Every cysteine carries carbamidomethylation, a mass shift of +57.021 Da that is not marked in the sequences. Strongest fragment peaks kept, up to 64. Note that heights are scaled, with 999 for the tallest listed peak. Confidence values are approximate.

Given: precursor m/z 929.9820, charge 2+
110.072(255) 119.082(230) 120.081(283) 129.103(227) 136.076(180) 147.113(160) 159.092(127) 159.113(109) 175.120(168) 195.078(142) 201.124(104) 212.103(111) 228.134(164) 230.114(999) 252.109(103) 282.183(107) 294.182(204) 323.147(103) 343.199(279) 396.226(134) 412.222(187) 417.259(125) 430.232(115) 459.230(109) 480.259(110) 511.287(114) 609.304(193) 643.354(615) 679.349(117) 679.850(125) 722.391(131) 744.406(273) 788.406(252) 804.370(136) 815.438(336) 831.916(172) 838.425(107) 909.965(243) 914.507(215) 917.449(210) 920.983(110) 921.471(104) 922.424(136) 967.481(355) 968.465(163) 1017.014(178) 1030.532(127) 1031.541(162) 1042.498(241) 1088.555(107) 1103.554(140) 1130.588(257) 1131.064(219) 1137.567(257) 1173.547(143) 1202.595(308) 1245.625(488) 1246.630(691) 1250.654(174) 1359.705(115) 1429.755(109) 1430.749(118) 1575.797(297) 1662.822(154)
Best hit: IATGHELSDNVLDTVFK
Confidence: 0.85
Modifications: none
Calculated monoisotopic mass: 1857.9472 Da
Share of listed intensity explained: 19%
Bonds covered: 8 of 16
Protein: Calcium uptake protein 2, mitochondrial (micu2, Q1LYC5)
Position in protein: 342-358
Neutral mass: 1857.949 Da
Termini: one end was not made by the enzyme
Order not shown by the fragments: I1-G4, S8-V11, D13-V15
Annotated peaks: 110.07 Imm-H | 120.08 Imm-F | 129.10 y1-H2O | 147.11 y1 | 294.18 y2 | 343.20 b4 | 480.26 b5 | 609.30 b6 | 722.39 b7 | 920.98 parent-H2O++ | 921.47 parent-NH3++ | 1137.57 b11 | 1250.65 b12

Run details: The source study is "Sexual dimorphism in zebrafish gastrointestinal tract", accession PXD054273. The sample derives from Danio rerio. Recorded for this sample: material: gastrointestinal tract. Proteolysis was carried out with trypsin. Instrument: Q Exactive HF (fragmentation by HCD).